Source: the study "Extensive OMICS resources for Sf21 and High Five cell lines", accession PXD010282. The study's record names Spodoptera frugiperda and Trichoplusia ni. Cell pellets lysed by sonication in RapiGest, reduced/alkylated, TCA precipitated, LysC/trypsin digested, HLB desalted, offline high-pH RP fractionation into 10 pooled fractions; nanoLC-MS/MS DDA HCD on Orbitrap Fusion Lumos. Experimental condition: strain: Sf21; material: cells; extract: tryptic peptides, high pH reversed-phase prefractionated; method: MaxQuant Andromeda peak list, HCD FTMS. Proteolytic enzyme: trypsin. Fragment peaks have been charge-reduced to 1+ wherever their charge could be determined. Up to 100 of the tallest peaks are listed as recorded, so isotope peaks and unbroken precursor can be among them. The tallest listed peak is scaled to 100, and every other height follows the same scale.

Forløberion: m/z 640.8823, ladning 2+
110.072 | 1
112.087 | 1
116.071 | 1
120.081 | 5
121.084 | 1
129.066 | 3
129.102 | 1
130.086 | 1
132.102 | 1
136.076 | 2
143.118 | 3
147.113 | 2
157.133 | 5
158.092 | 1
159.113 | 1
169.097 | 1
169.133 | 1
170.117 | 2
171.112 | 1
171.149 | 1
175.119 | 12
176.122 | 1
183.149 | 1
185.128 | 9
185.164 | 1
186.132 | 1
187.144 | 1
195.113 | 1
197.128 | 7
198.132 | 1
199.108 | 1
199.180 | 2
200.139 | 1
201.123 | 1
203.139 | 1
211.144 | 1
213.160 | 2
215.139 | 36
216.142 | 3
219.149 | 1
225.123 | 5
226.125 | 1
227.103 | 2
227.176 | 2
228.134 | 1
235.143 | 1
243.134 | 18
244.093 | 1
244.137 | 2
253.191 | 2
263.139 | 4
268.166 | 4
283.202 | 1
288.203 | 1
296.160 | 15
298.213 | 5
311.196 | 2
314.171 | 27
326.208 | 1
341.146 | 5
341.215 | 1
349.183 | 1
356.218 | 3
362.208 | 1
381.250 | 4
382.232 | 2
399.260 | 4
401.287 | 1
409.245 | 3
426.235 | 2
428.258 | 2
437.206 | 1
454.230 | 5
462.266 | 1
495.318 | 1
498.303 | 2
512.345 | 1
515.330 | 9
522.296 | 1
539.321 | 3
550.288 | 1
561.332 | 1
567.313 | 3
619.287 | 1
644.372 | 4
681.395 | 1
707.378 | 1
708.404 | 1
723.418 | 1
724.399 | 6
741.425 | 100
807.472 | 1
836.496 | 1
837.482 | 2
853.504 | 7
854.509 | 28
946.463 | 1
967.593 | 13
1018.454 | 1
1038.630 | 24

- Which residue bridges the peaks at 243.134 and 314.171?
  For a gap of 71.037, the match is alanine (A), with residue mass 71.037.

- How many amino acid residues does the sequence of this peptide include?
  Number of residues: 11.

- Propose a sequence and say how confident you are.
  #1 EIALLPENLLR 0.99

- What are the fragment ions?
  immonium R-NH3 (112.087); internal IA-CO (157.133); y1-NH3+ (158.092); y1+ (175.119); y1+ 13C (176.122); internal LP-CO (183.149); internal IA (185.128); internal IA 13C (186.132); internal PE-CO (199.108); internal LL-CO (199.180); internal NL-CO (200.139); internal LP (211.144); a2+ (215.139); a2+ 13C (216.142); b2-H2O+ (225.123); b2-H2O+ 13C (226.125); internal PE (227.103); internal LL (227.176); internal NL (228.134); b2+ (243.134); internal EN (244.093); b2+ 13C (244.137); y2+ (288.203); b3-H2O+ (296.160); internal IAL (298.213); b3+ (314.171); internal PEN (341.146); y6-H2O++ (362.208); y3+ (401.287); b4-H2O+ (409.245); internal LPEN (454.230); y4-NH3+ (498.303); y4+ (515.330); internal PENLL (567.313); y5+ (644.372); y6-H2O+ (723.418); y6-NH3+ (724.399); y6+ (741.425); y7-H2O+ (836.496); y7-NH3+ (837.482); y7+ (854.509); y8+ (967.593); y9+ (1038.630)